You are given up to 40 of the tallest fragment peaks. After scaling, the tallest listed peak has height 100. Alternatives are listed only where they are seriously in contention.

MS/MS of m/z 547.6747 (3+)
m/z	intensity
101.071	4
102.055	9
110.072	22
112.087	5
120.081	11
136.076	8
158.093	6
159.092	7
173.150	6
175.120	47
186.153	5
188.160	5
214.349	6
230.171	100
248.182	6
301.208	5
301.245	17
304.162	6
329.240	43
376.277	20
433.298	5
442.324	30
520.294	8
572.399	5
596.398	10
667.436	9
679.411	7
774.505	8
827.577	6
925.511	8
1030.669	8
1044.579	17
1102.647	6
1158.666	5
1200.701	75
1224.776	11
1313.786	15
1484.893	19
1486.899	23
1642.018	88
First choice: (+229.16)-VIPGAAEK(+229.16)IER [99%]
Modifications: a TMT 6/10/11-plex tag on the N-terminus and a TMT 6/10/11-plex tag on K8
Chemical formula: C68[13C]8H131N17[15N]2O20
Monoisotopic mass: 1640.0027 Da
Error: -0.3 ppm
Share of listed intensity explained: 44%
Bond coverage: 9 of 10
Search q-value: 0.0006
Species: Homo sapiens
Fragment annotation:
whole tag: 230.171
y1+: 175.120
b1+: 329.240
b2+: 442.324
a1+: 301.245
b8+: 1224.776
b4+: 596.398
b5+: 667.436
imm(E): 102.055
y4+: 774.505
y2+: 304.162
y1-NH3+: 158.093
y8+: 1102.647
imm(R-NH3): 112.087

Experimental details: The material is from Homo sapiens. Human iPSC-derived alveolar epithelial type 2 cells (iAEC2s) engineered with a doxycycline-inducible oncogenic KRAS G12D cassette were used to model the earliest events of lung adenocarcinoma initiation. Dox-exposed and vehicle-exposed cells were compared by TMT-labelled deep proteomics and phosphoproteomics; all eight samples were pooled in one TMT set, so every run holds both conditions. The sample: strain: iPSC line with NKX2-1 GFP and SFTPC tdTomato reporters; material: iPSC-derived alveolar epithelial type 2 cells; genotype: doxycycline-inducible KRAS G12D in AAVS1; extract: whole proteome; tmt mix: doxycycline vs vehicle. Proteolysis: trypsin. Instrument | Q Exactive HF-X. Processing: isotope clusters collapsed and converted to charge 1; other peaks left as measured.